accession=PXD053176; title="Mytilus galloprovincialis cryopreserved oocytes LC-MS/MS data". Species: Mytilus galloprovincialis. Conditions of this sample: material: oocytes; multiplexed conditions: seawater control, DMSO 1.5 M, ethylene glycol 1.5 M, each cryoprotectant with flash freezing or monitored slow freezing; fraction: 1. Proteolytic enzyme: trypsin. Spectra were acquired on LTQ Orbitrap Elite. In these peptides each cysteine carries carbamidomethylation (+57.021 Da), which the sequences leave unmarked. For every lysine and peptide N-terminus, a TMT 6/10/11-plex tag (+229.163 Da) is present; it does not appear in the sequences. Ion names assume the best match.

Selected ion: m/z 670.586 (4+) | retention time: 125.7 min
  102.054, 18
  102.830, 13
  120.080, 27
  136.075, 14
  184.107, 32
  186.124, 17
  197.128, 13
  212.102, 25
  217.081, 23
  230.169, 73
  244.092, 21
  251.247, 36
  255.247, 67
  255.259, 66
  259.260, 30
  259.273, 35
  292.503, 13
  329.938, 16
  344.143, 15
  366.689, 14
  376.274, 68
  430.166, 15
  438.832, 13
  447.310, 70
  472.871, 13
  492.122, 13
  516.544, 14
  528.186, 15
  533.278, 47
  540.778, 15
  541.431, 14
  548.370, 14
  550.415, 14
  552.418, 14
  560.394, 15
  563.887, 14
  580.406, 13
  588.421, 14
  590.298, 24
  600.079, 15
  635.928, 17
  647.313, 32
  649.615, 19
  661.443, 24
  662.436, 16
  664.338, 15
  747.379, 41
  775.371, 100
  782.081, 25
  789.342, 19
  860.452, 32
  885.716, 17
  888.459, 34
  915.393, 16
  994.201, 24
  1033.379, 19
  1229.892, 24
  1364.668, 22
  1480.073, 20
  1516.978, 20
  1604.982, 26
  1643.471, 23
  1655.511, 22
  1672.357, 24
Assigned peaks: y1 (376.274) | y2 (447.310) | y3 (560.394) | y4 (661.443) | b3 (533.278) | b4 (590.298) | b5 (647.313) | b6 (775.371) | b7 (888.459) | a6 (747.379) | internal-LDD (344.143) | imm E (102.054) | cleaved tag (230.169)
Match: TSN[Deamidated]GGQLLDDENVDQDSTLAK
Probability correct: 85%
Runners-up: other (15%)
Mods: deamidation on N3
Molecular formula: C105[13C]8H185N27[15N]2O45
Theoretical neutral mass: 2678.3288 Da
Intensity explained: 34%
Bond coverage: 9 of 20
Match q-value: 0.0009